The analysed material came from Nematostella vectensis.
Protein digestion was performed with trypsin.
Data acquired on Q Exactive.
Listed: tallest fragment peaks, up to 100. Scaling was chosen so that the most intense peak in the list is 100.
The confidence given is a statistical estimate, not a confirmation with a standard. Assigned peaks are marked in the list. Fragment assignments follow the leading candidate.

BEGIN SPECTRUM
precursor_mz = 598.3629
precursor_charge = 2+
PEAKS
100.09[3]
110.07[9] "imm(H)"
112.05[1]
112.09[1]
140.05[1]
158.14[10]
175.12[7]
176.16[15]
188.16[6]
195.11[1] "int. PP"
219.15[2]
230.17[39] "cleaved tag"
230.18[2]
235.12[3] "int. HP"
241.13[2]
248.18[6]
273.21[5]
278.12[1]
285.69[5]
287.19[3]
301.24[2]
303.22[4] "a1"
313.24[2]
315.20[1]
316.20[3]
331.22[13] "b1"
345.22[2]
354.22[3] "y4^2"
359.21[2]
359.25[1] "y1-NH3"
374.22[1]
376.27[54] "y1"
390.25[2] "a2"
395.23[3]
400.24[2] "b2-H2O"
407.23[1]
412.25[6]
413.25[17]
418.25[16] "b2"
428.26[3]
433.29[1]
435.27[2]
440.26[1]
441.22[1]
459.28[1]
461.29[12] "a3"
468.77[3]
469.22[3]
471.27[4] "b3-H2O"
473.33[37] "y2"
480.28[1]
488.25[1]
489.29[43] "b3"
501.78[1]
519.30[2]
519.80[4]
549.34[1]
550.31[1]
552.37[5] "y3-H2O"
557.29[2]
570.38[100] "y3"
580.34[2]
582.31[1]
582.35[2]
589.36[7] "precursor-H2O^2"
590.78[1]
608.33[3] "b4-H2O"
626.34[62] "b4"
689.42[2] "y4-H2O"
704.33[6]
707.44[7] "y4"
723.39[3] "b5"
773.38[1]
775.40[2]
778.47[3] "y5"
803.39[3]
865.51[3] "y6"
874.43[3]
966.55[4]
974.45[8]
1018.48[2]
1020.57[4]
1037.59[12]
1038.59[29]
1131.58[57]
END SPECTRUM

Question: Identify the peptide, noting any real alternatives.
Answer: (+229.16)-TSAHPPK(+229.16)
P(correct): 0.99